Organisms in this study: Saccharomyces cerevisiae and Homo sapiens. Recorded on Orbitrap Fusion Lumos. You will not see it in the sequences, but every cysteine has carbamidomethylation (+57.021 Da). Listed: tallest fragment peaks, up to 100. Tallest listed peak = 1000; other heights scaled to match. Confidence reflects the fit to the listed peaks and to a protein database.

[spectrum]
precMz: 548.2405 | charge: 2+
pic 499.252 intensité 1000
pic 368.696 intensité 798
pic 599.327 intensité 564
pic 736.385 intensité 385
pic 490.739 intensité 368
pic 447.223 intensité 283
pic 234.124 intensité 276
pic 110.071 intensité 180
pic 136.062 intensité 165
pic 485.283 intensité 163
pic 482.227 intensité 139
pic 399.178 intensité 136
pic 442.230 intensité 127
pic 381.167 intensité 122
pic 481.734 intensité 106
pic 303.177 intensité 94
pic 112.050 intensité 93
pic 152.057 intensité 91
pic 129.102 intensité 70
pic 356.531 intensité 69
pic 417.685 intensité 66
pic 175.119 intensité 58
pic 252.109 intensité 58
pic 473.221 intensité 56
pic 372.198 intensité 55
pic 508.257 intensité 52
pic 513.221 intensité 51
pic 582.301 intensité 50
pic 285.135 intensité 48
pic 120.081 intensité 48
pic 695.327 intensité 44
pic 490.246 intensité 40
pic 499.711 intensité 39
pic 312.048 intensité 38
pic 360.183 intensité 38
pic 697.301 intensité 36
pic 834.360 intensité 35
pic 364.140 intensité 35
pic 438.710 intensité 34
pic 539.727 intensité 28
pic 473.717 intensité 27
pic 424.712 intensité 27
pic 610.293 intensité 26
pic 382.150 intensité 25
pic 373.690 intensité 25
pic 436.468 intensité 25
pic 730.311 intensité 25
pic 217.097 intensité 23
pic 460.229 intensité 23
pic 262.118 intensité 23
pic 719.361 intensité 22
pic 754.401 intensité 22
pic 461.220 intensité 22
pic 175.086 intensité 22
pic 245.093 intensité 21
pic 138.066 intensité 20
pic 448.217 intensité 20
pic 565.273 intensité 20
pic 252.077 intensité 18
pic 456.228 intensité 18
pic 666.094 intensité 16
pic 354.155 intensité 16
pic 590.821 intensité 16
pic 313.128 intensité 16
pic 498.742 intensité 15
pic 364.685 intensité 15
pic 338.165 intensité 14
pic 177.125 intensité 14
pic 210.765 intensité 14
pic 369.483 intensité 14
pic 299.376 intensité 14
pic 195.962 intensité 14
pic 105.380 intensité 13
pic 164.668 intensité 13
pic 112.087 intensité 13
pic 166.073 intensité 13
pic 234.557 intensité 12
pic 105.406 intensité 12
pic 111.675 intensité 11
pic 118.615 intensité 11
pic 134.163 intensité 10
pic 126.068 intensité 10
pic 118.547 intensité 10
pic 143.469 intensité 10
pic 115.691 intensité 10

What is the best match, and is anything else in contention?
NFHNLS(+79.97)QR (confidence 99%)

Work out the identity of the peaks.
{"110.071": "immonium H", "112.087": "immonium R-NH3", "120.081": "immonium F", "175.119": "y1", "234.124": "a2", "245.093": "b2-NH3", "252.109": "HN internal", "262.118": "b2", "285.135": "FH internal", "303.177": "y2", "368.696": "y6-H3PO4++", "372.198": "y3-H3PO4", "381.167": "b3-H2O", "382.150": "b3-NH3", "399.178": "b3", "417.685": "y6++", "442.230": "y7-H3PO4++", "485.283": "y4-H3PO4", "499.252": "prec-H3PO4++", "513.221": "b4", "539.727": "prec-NH3++", "599.327": "y5-H3PO4", "695.327": "b6-H3PO4", "697.301": "y5", "736.385": "y6-H3PO4", "834.360": "y6"}

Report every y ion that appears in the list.
y1, y2, y5 and y6.